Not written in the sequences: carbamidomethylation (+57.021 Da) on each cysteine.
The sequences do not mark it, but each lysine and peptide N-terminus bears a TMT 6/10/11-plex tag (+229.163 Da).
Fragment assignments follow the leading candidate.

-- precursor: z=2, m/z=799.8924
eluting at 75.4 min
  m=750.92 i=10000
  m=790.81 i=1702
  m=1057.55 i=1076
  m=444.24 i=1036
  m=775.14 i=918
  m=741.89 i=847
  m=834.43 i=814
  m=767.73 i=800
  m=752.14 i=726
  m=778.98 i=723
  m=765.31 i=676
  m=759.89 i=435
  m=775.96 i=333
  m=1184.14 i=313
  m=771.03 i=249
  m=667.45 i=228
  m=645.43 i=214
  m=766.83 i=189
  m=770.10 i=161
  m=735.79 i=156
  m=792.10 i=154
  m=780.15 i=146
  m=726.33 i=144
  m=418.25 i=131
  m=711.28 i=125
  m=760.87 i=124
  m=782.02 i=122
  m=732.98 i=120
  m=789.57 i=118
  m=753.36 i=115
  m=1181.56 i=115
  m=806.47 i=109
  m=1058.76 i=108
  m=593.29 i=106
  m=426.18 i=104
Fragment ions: 444.24: y4, 765.31: y7 +PGS[+79.9663], 834.43: b6, 667.45: y7-H3PO4, 1057.55: b9-H3PO4, 750.92: precursor-H3PO4++, 790.81: precursor-H2O++
Best match: TSPYGVPGS[+79.9663]PATR
Estimated probability: 90%
Modifications: phosphorylation on S9
Chemical formula: C64[13C]4H109N17[15N]O24P
Error: -0.1 ppm
Explained intensity: 66%
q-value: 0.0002
Protein match: Potassium/sodium hyperpolarization-activated cyclic nucleotide-gated channel 2 (Hcn2, O88703)
Position in protein: 763-775
Neutral mass: 1597.770 Da
Residues the ladder does not order: T1-V6, P7-S9, P10-R13

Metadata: Sample: Mus musculus. The sample was digested using trypsin. Run on Orbitrap Fusion, fragmented with CID. Low-resolution MS/MS; allow 0.5 m/z on fragment masses.